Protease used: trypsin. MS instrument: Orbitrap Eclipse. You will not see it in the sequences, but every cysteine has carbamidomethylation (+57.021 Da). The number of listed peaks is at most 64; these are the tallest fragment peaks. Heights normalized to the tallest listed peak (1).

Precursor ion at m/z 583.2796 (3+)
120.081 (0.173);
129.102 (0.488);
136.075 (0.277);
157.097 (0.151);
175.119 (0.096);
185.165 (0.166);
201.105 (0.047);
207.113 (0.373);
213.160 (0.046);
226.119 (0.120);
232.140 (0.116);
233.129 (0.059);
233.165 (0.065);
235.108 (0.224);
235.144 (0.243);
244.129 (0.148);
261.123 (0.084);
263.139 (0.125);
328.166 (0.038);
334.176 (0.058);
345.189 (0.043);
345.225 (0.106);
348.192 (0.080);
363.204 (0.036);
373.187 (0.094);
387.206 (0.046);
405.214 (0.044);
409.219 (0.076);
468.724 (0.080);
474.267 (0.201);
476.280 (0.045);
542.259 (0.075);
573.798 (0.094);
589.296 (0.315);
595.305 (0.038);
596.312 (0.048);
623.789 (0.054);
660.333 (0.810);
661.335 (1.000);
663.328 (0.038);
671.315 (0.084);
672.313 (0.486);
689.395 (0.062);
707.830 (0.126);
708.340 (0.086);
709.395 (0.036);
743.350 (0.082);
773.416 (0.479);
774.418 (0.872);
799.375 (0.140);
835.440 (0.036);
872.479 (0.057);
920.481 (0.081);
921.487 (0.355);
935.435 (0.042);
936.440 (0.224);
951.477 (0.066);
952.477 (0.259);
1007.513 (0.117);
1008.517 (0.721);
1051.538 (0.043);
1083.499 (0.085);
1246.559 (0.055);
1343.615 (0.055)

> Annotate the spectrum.
120.081 → immonium F
136.075 → immonium Y
175.119 → y(1)
235.144 → a(2)
263.139 → b(2)
334.176 → b(3)
387.206 → b(4)-H2O
405.214 → b(4)
409.219 → y(3)
468.724 → y(7)++
542.259 → y(8)++
623.789 → y(9)++
671.315 → y(5)
672.313 → y(10)++
707.830 → y(11)++
743.350 → y(12)++
799.375 → y(6)
936.440 → y(7)
1083.499 → y(8)
1246.559 → y(9)
1343.615 → y(10)

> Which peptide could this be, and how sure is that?
1. VYAAPYFHQFDAYR | firm, 99%
Probable second peptide in the scan: GVSFLADEIGR (2+, m/z 582.31): b(2) 157.097, y(2) 232.140, b(3) 244.129, y(3) 345.225, y(4) 474.267, y(5) 589.296, y(6) 660.333, y(7) 773.416, y(8) 920.481, y(9) 1007.513